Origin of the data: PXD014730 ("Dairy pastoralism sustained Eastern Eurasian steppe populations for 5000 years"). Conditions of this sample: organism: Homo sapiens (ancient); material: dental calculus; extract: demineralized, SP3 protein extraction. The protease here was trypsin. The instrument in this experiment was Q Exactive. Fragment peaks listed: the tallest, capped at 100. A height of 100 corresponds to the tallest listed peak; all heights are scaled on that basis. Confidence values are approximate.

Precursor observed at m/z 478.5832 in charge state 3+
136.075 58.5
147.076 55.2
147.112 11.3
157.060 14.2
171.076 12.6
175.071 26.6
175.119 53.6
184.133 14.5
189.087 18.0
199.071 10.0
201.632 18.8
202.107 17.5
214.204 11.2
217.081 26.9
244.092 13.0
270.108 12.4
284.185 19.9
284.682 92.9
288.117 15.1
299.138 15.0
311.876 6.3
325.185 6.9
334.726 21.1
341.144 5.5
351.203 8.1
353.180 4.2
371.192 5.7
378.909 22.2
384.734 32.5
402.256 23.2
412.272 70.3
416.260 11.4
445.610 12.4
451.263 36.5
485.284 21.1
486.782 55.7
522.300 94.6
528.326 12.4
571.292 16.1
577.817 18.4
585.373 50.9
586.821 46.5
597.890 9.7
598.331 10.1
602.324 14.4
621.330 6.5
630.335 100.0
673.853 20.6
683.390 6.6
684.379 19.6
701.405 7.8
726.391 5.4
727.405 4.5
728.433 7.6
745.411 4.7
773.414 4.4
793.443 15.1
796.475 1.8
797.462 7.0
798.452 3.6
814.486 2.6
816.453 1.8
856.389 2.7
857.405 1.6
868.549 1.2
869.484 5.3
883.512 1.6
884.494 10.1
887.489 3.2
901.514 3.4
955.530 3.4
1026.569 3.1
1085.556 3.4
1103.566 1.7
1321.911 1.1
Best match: SSSEAATLVADARR [70%]; else SSSEAATVLADARR [30%]
The peaks leave doubt about the order of one residue pair.
Assignments for the leading candidate: 175.119 [y1], 402.256 [y3], 201.632 [y3^2], 901.514 [y8], 451.263 [y8^2], 486.782 [y9^2], 522.300 [y10^2], 586.821 [y11^2], 630.335 [y12^2], 673.853 [y13^2], 175.071 [b2], 571.292 [y5-NH3], 883.512 [y8-H2O], 884.494 [y8-NH3], 955.530 [y9-NH3], 1026.569 [y10-NH3], 577.817 [y11-H2O^2], 621.330 [y12-H2O^2], 157.060 [b2-H2O], 244.092 [b3-H2O], 147.076 [a2], 189.087 [internal SE-CO], 199.071 [internal SE-H2O], 217.081 [internal SE], 270.108 [internal SEA-H2O], 288.117 [internal SEA]